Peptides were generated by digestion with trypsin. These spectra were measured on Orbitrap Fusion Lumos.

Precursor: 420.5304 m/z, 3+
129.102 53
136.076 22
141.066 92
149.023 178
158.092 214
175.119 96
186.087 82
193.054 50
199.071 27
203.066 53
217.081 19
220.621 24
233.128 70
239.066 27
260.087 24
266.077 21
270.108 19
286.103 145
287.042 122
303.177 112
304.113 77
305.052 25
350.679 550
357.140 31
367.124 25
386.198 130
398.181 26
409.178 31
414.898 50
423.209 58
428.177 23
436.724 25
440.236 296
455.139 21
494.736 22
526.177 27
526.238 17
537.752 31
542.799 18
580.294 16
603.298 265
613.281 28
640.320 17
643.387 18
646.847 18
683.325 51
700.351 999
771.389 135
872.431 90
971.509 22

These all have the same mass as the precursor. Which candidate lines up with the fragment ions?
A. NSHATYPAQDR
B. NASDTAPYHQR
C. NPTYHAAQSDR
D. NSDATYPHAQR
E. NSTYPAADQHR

B, that is, NASDTAPYHQR.

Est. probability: 99%
Fragment matches: 136.076 is Imm-Y | 158.092 is a_2 | 175.119 is y_1 | 186.087 is b_2 | 199.071 is DT-H2O internal | 203.066 is SD internal | 217.081 is DT internal | 220.621 is y_3^2 | 286.103 is SDT-H2O internal | 303.177 is y_2 | 304.113 is SDT internal | 350.679 is y_5^2 | 386.198 is y_6^2 | 398.181 is PYH internal | 423.209 is y_3-NH3 | 436.724 is y_7^2 | 440.236 is y_3 | 526.238 is PYHQ internal | 537.752 is y_9^2 | 603.298 is y_4 | 683.325 is y_5-NH3 | 700.351 is y_5 | 771.389 is y_6 | 872.431 is y_7